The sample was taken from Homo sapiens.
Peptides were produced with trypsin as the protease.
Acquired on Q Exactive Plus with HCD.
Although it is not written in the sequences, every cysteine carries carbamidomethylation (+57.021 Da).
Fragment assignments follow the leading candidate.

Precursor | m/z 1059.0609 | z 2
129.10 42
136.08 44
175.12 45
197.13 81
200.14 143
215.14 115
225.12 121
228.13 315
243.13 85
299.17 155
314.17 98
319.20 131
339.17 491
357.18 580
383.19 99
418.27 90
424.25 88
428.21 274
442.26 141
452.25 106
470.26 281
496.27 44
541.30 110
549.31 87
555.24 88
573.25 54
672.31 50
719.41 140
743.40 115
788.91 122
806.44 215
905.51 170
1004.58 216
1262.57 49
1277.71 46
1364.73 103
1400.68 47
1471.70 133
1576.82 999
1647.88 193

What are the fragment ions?
319.20: y3 +ATK
418.27: y4 +V
549.31: y5 +M
719.41: y7 +GL
806.44: y8 +S
905.51: y9 +V
1004.58: y10 +V
1277.71: y13 +SSV
1364.73: y14 +S
1576.82: y16 +PD
788.91: y16^2+
1647.88: y17 +A
243.13: b2 +EI
357.18: b3 +N
470.26: b4 +L
541.30: b5 +A
129.10: y1-18
225.12: b2-18
339.17: b3-18
452.25: b4-18
215.14: a2
442.26: a4
200.14: int(IN-28)
228.13: int(IN)
299.17: int(NLA)
573.25: int(PDSSSV)

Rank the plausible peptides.
EINLAPDSSSVVVSGLMVATK
Confidence: confident, 99%

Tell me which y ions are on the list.
y3, y4, y5, y7, y8, y9, y10, y13, y14, y16 and y17.